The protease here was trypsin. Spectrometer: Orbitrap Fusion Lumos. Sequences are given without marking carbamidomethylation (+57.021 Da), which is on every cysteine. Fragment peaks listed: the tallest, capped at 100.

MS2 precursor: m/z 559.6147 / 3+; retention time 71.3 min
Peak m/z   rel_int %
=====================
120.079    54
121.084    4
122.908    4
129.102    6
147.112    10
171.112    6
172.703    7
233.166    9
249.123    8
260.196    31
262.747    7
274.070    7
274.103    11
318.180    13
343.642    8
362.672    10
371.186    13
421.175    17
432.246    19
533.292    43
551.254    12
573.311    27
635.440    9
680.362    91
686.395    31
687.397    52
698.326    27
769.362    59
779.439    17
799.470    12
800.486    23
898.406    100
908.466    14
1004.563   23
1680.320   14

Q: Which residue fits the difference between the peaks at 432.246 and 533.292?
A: Spacing 101.046 -> threonine (T), residue mass 101.048.

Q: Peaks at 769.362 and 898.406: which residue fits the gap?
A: The peaks are 129.044 apart, matching glutamate (E) with residue mass 129.043.

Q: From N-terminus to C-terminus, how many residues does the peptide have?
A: The peptide has 15 residues.

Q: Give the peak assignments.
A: 147.112 y1, 260.196 y2, 432.246 y4, 533.292 y5, 680.362 y6, 779.439 y7, 908.466 y8, 551.254 b5, 698.326 b6, 769.362 b7, 898.406 b8, 129.102 y1-H2O, 249.123 int FT, 274.103 int TGD, 120.079 imm. F, 121.084 imm. F iso1

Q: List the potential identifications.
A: ALNHDFAEVFTGDIK [0.99]

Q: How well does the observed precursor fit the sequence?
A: Calculated m/z: 559.6141; error: +1.0 ppm.